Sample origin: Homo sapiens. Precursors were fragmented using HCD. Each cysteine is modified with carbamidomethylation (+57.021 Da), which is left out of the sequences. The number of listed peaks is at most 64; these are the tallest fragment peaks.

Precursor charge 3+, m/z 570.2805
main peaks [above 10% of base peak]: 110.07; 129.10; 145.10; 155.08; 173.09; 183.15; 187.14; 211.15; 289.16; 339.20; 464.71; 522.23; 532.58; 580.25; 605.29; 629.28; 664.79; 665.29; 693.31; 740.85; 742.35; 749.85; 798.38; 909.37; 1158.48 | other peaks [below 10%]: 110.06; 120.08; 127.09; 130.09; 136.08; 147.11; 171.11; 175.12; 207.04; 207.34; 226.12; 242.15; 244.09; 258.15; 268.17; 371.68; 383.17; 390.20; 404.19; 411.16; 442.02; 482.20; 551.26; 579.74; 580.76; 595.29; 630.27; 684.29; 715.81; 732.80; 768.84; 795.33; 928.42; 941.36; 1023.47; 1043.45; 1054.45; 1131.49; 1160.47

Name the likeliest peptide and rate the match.
IPLGAVDDGEHSQNEK, 99%

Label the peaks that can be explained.
y1 at 147.11, y3 at 390.20, y5 at 605.29, y6 at 742.35, y6^2+ at 371.68, y8 at 928.42, y8^2+ at 464.71, y9 at 1043.45, y9^2+ at 522.23, y10 at 1158.48, y10^2+ at 579.74, y11^2+ at 629.28, y12^2+ at 664.79, y13^2+ at 693.31, y14^2+ at 749.85, y15^2+ at 798.38, y15^3+ at 532.58, b2 at 211.15, y1-H2O at 129.10, y1-NH3 at 130.09, y2-H2O at 258.15, y13-H2O^2+ at 684.29, y14-H2O^2+ at 740.85, a2 at 183.15, internal LG at 171.11, internal LGA at 242.15, internal NE at 244.09, internal PLG at 268.17, internal PLGA at 339.20, internal GEHS at 411.16, internal EHSQ at 482.20, immonium H at 110.07, y12^2+ M+1 at 665.29